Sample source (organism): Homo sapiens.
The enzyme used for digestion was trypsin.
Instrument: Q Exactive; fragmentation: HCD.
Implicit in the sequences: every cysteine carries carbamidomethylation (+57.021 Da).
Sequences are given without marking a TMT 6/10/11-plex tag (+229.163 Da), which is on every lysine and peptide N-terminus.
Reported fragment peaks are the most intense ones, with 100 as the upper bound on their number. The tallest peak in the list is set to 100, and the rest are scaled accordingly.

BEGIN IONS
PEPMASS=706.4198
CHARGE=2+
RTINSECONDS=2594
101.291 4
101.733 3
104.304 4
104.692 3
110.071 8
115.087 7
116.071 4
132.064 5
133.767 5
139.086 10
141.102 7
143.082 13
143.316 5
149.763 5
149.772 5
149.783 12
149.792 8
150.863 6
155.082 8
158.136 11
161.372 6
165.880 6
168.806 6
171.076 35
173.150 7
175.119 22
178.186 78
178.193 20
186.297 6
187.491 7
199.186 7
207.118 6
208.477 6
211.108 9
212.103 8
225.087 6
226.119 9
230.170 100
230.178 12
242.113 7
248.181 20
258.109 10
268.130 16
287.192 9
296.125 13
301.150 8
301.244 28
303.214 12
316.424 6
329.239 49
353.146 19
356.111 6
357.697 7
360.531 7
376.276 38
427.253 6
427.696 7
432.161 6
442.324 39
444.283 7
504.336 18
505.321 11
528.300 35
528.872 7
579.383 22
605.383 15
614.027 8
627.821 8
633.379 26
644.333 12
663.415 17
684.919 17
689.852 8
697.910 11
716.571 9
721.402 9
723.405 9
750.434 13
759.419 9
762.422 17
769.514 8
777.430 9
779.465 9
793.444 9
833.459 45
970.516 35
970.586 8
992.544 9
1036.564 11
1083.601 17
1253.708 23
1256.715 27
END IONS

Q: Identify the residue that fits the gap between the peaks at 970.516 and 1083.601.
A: Peak-to-peak difference 113.085; matches leucine or isoleucine (L/I), residue mass 113.084.

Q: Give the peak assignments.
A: 376.276 y1 +K, 505.321 y2 +E, 633.379 y3 +Q, 762.422 y4 +E, 833.459 y5 +A, 970.516 y6 +H, 1083.601 y7 +L, 329.239 b1 +V, 442.324 b2 +L, 579.383 b3 +H, 779.465 b5 +AE, 1036.564 b7 +QE, 301.244 a1, 697.910 precursor-17^2+, 110.071 imm H, 230.170 tag ion

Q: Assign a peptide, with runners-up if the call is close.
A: VLHAEQEK - secure